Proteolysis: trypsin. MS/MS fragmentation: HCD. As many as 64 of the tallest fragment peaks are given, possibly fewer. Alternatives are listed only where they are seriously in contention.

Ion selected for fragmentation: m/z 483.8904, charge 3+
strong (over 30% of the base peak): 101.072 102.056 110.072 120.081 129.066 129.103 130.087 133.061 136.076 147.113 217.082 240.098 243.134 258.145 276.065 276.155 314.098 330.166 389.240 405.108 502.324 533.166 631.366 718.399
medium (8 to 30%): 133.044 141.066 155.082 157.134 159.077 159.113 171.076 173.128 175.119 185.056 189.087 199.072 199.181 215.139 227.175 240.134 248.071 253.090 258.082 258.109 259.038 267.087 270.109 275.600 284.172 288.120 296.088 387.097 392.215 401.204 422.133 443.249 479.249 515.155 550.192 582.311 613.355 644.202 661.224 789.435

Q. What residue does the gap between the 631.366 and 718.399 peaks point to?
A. The interval measures 87.033 and matches serine (S), residue mass 87.032.

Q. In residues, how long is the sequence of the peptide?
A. The peptide has 12 residues.

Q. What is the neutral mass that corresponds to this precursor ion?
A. In daltons, 1448.649, from (m/z − 1.00728) × 3.

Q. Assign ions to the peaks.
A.
y1	147.113
y2	276.155
y3	389.240
y4	502.324
y5	631.366
y6	718.399
y7	789.435
b2	276.065
b3	405.108
b4	533.166
b5	661.224
y1-H2O	129.103
y1-NH3	130.087
y2-H2O	258.145
y5-H2O	613.355
b3-H2O	387.097
b4-H2O	515.155
b5-NH3	644.202
a2	248.071
internal-AS-H2O	141.066
internal-AS	159.077
internal-SE-CO	189.087
internal-SE-H2O	199.072
internal-II-CO	199.181
internal-EI-CO	215.139
internal-SE	217.082
internal-II	227.175
internal-EQ-H2O	240.098
internal-EI	243.134
internal-EQ	258.109
internal-ASE-H2O	270.109
internal-ASE	288.120
internal-SEI	330.166
internal-ASEI	401.204
internal-SEII	443.249
Imm-Q	101.072
Imm-E	102.056
Imm-C(cam)	133.044

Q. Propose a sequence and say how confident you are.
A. DC(cam)EQQASEIIEK (99%)

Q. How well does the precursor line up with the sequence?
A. Referenced to the computed m/z of 483.8891, the error is +2.8 ppm.